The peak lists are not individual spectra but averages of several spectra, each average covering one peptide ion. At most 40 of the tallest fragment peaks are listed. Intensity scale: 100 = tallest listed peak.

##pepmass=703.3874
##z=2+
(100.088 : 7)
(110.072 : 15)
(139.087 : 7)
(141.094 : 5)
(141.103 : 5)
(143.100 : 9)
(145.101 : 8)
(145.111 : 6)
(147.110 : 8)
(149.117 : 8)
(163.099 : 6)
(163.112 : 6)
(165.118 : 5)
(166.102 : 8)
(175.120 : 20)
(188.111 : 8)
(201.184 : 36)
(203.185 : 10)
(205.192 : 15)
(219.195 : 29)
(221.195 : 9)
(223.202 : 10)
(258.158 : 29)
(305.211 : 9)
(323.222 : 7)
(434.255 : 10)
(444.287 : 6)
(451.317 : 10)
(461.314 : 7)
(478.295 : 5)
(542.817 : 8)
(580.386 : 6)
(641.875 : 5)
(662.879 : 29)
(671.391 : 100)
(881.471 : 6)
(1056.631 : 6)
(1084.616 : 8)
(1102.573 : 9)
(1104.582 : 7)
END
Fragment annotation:
| m/z | ion |
|---|---|
| 671.391 | prec-64^2 |
| 258.158 | y_2-64 |
| 175.120 | y_1 |
| 110.072 | immonium H |
| 305.211 | whole tag |
| 542.817 | b_6^2 |
| 461.314 | b_1 |
| 580.386 | a_2 |
| 881.471 | y_7-64 |
| 478.295 | b_5^2 |
Top hit: [iTRAQ8plex]-RFPLHEM[Oxidation]R
Confidence: probable
Formula: C55[13C]7H100N19[15N]O15S; Explained intensity: 41%; Residues whose order the peaks leave open: F2-H5

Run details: The sample comes from Escherichia coli. For these spectra the fragmentation method was HCD.